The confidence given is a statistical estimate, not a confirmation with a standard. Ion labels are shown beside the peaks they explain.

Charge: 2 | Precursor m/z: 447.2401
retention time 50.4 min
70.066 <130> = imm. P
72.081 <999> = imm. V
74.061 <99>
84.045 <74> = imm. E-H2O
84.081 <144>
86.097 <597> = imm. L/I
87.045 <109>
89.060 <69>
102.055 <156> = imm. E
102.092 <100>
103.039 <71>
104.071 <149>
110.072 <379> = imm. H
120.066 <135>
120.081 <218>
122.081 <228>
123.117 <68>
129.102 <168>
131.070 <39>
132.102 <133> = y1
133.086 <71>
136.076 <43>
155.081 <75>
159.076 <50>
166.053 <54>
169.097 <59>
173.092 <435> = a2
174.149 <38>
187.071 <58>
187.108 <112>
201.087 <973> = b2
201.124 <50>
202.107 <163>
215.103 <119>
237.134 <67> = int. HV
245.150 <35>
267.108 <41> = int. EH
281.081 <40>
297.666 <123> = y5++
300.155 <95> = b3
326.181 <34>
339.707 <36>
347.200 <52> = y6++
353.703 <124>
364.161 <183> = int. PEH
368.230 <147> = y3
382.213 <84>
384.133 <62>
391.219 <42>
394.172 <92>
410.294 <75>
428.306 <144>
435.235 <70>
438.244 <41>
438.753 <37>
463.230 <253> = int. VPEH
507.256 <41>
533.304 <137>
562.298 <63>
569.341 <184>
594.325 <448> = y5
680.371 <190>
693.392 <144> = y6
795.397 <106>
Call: AEVPEHVL - 80%

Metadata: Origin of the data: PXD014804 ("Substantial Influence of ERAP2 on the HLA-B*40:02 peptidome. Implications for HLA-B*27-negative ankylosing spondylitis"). Sample origin: Homo sapiens. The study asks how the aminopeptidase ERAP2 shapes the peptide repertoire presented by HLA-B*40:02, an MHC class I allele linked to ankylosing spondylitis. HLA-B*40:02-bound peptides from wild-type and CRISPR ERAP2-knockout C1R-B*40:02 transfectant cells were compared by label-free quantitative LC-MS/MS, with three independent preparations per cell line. No digest: the peptides were measured without adding a protease. Acquisition details: instrument Q Exactive, fragmentation HCD.